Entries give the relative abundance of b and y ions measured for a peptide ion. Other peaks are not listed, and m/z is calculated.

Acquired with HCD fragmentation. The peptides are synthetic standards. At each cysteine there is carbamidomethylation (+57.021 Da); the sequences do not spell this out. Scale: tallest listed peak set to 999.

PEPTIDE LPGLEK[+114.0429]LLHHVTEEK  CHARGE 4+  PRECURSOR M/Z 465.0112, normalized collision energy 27
[581.984,999] "y14 3+"; [549.634,120] "y13 3+"; [496.762,90] "y8 2+"; [440.220,80] "y7 2+";
[553.304,80] "y9 2+"; [823.947,80] "y13 2+"; [276.155,70] "y2"; [742.373,60] "y6";
[371.690,50] "y6 2+"; [506.246,50] "y4"; [674.373,50] "y10 2+"; [738.894,50] "y11 2+";
[147.113,40] "y1"; [530.626,40] "y12 3+"; [605.314,40] "y5"; [211.144,30] "b2";
[795.436,30] "y12 2+"; [268.166,20] "b3"; [558.332,20] "b9 2+"; [752.430,20] "b6";
[865.514,20] "b7"; [879.432,20] "y7"; [203.103,10] "y3 2+"; [626.862,10] "b10 2+"

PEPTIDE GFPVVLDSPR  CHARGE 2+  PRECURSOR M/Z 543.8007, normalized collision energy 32
[686.383,999] "y6"; [441.756,629] "y8 2+"; [587.315,480] "y5"; [882.504,320] "y8";
[785.452,250] "y7"; [359.204,230] "y3"; [474.231,220] "y4"; [302.150,80] "b3";
[205.097,60] "b2"; [272.172,30] "y2"; [401.218,30] "b4"; [175.119,20] "y1";
[500.287,20] "b5"

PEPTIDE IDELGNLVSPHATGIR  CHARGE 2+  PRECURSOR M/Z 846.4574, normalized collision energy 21
[838.453,999] "y8"; [937.521,330] "y9"; [751.421,310] "y7"; [854.462,160] "b8";
[732.402,140] "y14 2+"; [755.393,130] "b7"; [667.881,100] "y13 2+"; [1221.670,100] "y12";
[358.161,90] "b3"; [1050.605,90] "y10"; [175.119,70] "y1"; [642.309,70] "b6";
[446.272,60] "y4"; [611.339,50] "y12 2+"; [941.494,50] "b9"; [471.245,40] "b4";
[517.309,40] "y5"; [1164.648,40] "y11"; [229.118,30] "b2"; [345.224,30] "y3";
[582.828,30] "y11 2+"; [789.915,30] "y15 2+"; [1175.605,30] "b11"; [528.266,20] "b5";
[654.368,20] "y6"; [1246.643,20] "b12"; [1517.796,20] "b15"

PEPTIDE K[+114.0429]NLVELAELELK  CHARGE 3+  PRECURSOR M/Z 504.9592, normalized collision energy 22
[702.403,999] "y6"; [698.383,939] "b5"; [631.366,739] "y5"; [470.272,500] "b3";
[944.530,490] "y8"; [815.487,380] "y7"; [569.341,340] "b4"; [811.467,320] "b6";
[502.324,290] "y4"; [408.247,250] "y7 2+"; [351.705,210] "y6 2+"; [406.237,190] "b6 2+";
[349.695,150] "b5 2+"; [285.174,140] "b4 2+"; [441.756,140] "b7 2+"; [389.239,110] "y3";
[260.197,90] "y2"; [882.504,80] "b7"; [1011.547,70] "b8"; [147.113,50] "y1";
[357.188,50] "b2"; [506.277,50] "b8 2+"; [235.640,40] "b3 2+"; [472.769,40] "y8 2+";
[522.303,30] "y9 2+"; [562.819,30] "b9 2+"; [627.340,30] "b10 2+"; [1043.598,30] "y9";
[316.187,20] "y5 2+"

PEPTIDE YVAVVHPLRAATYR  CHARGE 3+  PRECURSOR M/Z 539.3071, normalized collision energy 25
[677.391,999] "y12 2+"; [592.338,200] "y10 2+"; [263.139,170] "b2"; [641.873,150] "y11 2+";
[542.804,120] "y9 2+"; [334.176,70] "b3"; [726.925,60] "y13 2+"; [474.275,50] "y8 2+";
[433.245,20] "b4"; [669.372,20] "b6"

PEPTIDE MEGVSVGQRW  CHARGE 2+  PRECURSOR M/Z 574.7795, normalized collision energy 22
[732.379,999] "y6"; [888.469,679] "y8"; [546.278,500] "y4"; [261.090,400] "b2";
[417.180,320] "b4"; [318.112,200] "b3"; [645.347,180] "y5"; [1017.511,130] "y9";
[603.281,90] "b6"; [504.212,70] "b5"; [831.447,70] "y7"; [205.097,60] "y1";
[509.259,60] "y9 2+"; [444.738,50] "y8 2+"; [472.735,50] "b9 2+"; [944.462,50] "b9";
[361.198,40] "y2"; [489.257,40] "y3"; [366.693,20] "y6 2+"

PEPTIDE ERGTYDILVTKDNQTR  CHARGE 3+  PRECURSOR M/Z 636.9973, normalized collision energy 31
[722.310,999] "b6"; [862.438,979] "y7"; [633.295,859] "y5"; [835.394,839] "b7";
[948.479,539] "b8"; [431.723,509] "y7 2+"; [761.390,450] "y6"; [961.506,430] "y8";
[518.268,380] "y4"; [481.257,310] "y8 2+"; [594.341,310] "y10 2+"; [381.199,270] "y6 2+";
[1047.547,190] "b9"; [418.201,180] "b7 2+"; [537.799,170] "y9 2+"; [474.743,130] "b8 2+";
[175.119,110] "y1"; [361.659,110] "b6 2+"; [696.362,90] "b12 2+"; [1074.590,80] "y9";
[574.801,60] "b10 2+"; [276.167,50] "y2"; [1148.595,50] "b10"; [286.151,40] "b2";
[607.283,40] "b5"; [812.420,40] "y14 2+"; [524.277,30] "b9 2+"; [444.220,20] "b4";
[651.854,20] "y11 2+"; [733.386,20] "y12 2+"

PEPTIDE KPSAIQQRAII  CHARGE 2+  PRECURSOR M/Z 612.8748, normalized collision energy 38
[1096.647,999] "y10"; [999.595,719] "y9"; [728.441,340] "y6"; [912.562,300] "y8";
[226.155,260] "b2"; [841.525,250] "y7"; [600.383,120] "y5"; [548.827,110] "y10 2+";
[472.324,60] "y4"; [547.327,60] "b10 2+"; [490.785,50] "b9 2+"; [455.267,40] "b8 2+";
[132.102,30] "y1"; [313.187,30] "b3"; [384.224,30] "b4"; [497.308,30] "b5";
[245.186,20] "y2"

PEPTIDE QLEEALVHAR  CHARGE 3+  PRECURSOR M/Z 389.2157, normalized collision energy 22
[383.215,999] "y3"; [462.749,130] "y8 2+"; [333.706,110] "y6 2+"; [482.283,100] "y4";
[398.227,90] "y7 2+"; [298.187,60] "y5 2+"; [192.111,50] "y3 2+"; [241.645,50] "y4 2+";
[246.156,40] "y2"; [595.367,30] "y5"; [242.150,20] "b2"; [519.291,20] "y9 2+";
[175.119,10] "y1"

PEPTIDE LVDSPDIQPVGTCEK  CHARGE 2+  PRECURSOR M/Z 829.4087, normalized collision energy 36
[790.376,999] "y7"; [594.255,460] "y5"; [213.160,290] "b2"; [436.186,220] "y3";
[328.187,190] "b3"; [537.234,110] "y4"; [1243.599,100] "y11"; [693.324,90] "y6";
[276.155,50] "y2"; [415.219,50] "b4"; [1031.519,50] "y9"; [147.113,40] "y1";
[627.298,30] "b6"; [918.435,30] "y8"; [1146.546,30] "y10"; [1330.631,20] "y12";
[1445.658,20] "y13"; [622.303,10] "y11 2+"

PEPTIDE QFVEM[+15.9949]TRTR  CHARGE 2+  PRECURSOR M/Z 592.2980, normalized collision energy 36
[175.119,999] "y1"; [276.134,763] "b2"; [375.203,400] "b3"; [276.167,345] "y2";
[528.269,309] "y8 2+"; [340.679,200] "y5 2+"; [533.315,182] "y4"; [809.393,145] "y6";
[908.462,73] "y7"; [432.268,54] "y3"; [454.735,54] "y7 2+"; [267.161,36] "y4 2+";
[504.245,36] "b4"

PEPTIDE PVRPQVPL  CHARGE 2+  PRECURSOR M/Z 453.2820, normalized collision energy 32
[229.155,999] "y2"; [677.409,539] "b6"; [578.341,390] "b5"; [289.674,220] "b5 2+";
[353.230,90] "b3"; [132.102,80] "y1"; [339.208,60] "b6 2+"; [709.436,50] "y6";
[808.504,40] "y7"; [387.735,30] "b7 2+"; [197.128,20] "b2"; [328.223,10] "y3"

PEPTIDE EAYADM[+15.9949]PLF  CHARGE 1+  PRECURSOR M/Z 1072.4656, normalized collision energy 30
[376.223,999] "y3"; [550.214,250] "b5"; [697.250,220] "b6"; [523.258,190] "y4";
[364.150,170] "b3"; [279.170,150] "y2"; [201.087,120] "b2"